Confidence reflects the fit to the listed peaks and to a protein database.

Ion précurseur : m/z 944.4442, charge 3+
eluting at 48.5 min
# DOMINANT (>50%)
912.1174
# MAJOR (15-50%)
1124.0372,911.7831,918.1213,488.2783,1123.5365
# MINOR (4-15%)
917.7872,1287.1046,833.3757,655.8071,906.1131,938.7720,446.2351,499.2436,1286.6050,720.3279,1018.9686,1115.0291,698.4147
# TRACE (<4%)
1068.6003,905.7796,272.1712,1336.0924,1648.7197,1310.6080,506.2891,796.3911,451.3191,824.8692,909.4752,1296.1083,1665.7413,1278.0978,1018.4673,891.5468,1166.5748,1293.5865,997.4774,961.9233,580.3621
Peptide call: [TMTpro]-GGS[Phospho]PIIQEPEEPSEHREESSPR
Probability: 90%
Mods: a TMTpro tag on the N-terminus and phosphorylation on S3
Chemical formula: C109[13C]7H185N32[15N]2O46P
Theoretical neutral mass: 2830.3095 Da
Error: +0.4 ppm
Cleavages seen: 9 of 21
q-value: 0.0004
Source protein: Ankyrin-2 (ANK2, Q01484)
Location: 3821-3842
Protein's organism: Homo sapiens
Observed mass: 2830.311 Da
Residues the ladder does not order: G1-S3, P4-I5, Q7-E8, P9-E10, P12-E14, H15-E18, P21-R22
Interpreted peaks: precursor-98^3 iso1 (912.1174) | y19^2 iso1 (1124.0372) | precursor-98^3 (911.7831) | b3-98 (488.2783) | y19^2 (1123.5365) | y14^2 (833.3757) | y11^2 (655.8071) | precursor-17^3 (938.7720) | y4 (446.2351) | y8^2 (499.2436) | y12^2 (720.3279) | y17^2 iso1 (1018.9686) | y19-17^2 (1115.0291) | b5-98 (698.4147) | b8-98 (1068.6003) | y2 (272.1712) | y14-17 (1648.7197) | y11 (1310.6080) | b5 (796.3911) | y14-17^2 (824.8692) | b6 (909.4752) | y14 (1665.7413) | y17^2 (1018.4673) | b8 (1166.5748) | y11-17 (1293.5865) | y8 (997.4774) | y16^2 (961.9233)

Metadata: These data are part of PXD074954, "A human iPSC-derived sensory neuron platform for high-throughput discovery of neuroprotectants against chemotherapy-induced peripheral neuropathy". The material is from Homo sapiens. Recorded for this sample: run type: fraction series; extract: Fe-NTA phosphopeptide enrichment; fraction: 17. Peptides were produced with trypsin as the protease. The instrument was Orbitrap Ascend, and the fragmentation method was HCD.